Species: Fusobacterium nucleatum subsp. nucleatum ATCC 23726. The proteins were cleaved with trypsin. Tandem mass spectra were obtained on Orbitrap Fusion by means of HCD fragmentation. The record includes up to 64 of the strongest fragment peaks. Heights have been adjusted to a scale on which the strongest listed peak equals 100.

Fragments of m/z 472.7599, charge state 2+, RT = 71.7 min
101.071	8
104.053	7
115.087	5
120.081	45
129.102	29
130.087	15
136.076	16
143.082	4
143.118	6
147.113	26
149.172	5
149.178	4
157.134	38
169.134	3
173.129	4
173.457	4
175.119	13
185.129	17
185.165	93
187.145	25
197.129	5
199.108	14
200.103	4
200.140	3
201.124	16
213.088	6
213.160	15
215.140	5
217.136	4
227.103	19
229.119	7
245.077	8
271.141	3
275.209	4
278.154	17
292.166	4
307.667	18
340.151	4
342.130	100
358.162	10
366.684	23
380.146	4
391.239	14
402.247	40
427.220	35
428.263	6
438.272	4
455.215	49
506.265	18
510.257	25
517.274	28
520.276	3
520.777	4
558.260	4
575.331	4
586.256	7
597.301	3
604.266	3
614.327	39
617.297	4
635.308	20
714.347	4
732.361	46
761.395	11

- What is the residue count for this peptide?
  The peptide is 8 residues long.

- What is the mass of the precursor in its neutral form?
  943.505 Da = 2 × (m/z − 1.00728).

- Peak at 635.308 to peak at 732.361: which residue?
  Observed 97.053, residue mass 97.053, matched to proline (P).

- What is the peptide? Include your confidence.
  {"VLPEDLMK": 0.99}

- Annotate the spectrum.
  imm M 104.053
y1-H2O 129.102
y1-NH3 130.087
y1 147.113
a2 185.165
b2 213.160
y2 278.154
internal EDL-H2O 340.151
internal PED 342.130
internal EDL 358.162
y6^2 366.684
y3 391.239
internal LPED 455.215
y4 506.265
internal PEDLM 586.256
y5-H2O 617.297
y5 635.308
y6-H2O 714.347
y6 732.361

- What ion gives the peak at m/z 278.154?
  The peak at m/z 278.154 is y2: the last 2 residues (MK), charge 1+.